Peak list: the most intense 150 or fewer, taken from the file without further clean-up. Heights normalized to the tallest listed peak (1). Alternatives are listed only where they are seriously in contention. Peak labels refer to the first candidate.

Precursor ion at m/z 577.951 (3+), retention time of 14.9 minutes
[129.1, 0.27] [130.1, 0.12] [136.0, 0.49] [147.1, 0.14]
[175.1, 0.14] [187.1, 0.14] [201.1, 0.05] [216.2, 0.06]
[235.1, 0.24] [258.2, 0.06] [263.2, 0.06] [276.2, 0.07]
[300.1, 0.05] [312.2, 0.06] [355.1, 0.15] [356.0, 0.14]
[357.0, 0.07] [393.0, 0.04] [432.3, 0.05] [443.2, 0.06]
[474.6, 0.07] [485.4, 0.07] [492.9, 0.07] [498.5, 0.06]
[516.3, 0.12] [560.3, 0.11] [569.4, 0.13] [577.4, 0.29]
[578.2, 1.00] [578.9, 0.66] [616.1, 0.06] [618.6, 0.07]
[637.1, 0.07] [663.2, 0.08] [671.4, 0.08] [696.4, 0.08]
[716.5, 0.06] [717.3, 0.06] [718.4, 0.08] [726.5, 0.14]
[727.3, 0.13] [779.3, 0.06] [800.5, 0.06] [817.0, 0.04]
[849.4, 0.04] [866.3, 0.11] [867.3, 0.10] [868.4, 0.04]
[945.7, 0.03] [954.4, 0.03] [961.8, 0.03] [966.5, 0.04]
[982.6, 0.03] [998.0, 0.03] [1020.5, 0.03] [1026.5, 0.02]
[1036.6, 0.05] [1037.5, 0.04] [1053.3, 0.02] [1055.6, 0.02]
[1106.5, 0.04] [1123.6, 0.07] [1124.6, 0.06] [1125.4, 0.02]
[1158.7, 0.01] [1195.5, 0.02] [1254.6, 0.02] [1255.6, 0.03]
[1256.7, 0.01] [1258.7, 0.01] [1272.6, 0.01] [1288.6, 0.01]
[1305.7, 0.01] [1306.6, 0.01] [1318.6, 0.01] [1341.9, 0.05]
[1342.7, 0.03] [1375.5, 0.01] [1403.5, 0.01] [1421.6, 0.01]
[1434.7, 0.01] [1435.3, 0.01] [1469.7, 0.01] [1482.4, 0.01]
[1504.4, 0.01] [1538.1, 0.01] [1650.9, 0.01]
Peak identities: y1 147.1; y6 779.3; y9 1036.6; y10 1123.6; y11 1254.6; y12^2 671.4; y13 1469.7; y14^2 817.0; b2 263.2; b6 696.4; y1-H2O 129.1; y2-H2O 276.2; y10-NH3 1106.5; y13-H2O^2 726.5; a2 235.1; b8 or y7 866.3; imm(Y) 136.0; y10+i 1124.6
Leading candidate: VYQSMSGISNENKFK (very high, 99%)
Elemental formula: C75H118N20O25S
Intensity explained: 28%
Cleavages seen: 8 of 14
Precursor neutral mass: 1730.831 Da

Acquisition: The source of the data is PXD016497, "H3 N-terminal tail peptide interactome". The sample derives from Xenopus laevis. Conditions of this sample: material: egg extract; extract: biotinylated H3.3 N-terminal tail peptide pull-down, streptavidin beads. The proteins were cleaved with trypsin. Spectra were recorded on Orbitrap Fusion using HCD fragmentation. Fragment m/z values are accurate only to about 0.5.